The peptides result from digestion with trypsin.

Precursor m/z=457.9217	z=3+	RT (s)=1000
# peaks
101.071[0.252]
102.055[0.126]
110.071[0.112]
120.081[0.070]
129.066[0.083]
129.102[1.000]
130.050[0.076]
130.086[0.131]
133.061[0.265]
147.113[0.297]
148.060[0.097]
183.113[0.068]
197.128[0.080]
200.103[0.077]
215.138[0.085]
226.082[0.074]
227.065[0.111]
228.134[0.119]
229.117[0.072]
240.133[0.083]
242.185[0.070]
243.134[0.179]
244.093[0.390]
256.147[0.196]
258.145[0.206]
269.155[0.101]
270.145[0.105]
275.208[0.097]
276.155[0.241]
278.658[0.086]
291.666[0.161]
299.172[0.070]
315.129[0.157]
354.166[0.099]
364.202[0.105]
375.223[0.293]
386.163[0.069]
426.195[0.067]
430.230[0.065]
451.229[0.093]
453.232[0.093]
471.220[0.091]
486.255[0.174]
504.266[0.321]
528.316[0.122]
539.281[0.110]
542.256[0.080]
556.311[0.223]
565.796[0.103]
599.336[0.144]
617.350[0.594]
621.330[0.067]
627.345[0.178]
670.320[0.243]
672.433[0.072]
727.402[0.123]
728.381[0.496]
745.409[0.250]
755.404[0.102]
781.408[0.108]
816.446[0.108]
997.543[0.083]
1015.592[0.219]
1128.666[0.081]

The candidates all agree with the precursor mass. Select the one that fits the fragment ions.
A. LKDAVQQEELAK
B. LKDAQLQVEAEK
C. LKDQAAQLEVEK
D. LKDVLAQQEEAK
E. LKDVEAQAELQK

Answer: C
Matched ions (b and y): 3 for A, 7 for B, 12 for C, 3 for D and 3 for E.

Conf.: 0.99
Ion assignments: 101.071 is imm(Q), 102.055 is imm(E), 129.102 is y1-H2O, 130.086 is y1-NH3, 147.113 is y1, 200.103 is internal-QA, 215.138 is internal-LE-CO, 229.117 is internal-EV, 242.185 is b2, 243.134 is internal-LE, 244.093 is internal-DQ, 258.145 is y2-H2O, 270.145 is b5-NH3^2+, 276.155 is y2, 278.658 is b5^2+, 315.129 is internal-DQA, 364.202 is y6-H2O^2+, 375.223 is y3, 486.255 is y4-H2O, 504.266 is y4, 528.316 is a5, 539.281 is b5-NH3, 556.311 is b5, 599.336 is y5-H2O, 617.350 is y5, 627.345 is b6, 727.402 is y6-H2O, 728.381 is y6-NH3, 745.409 is y6, 755.404 is b7, 816.446 is y7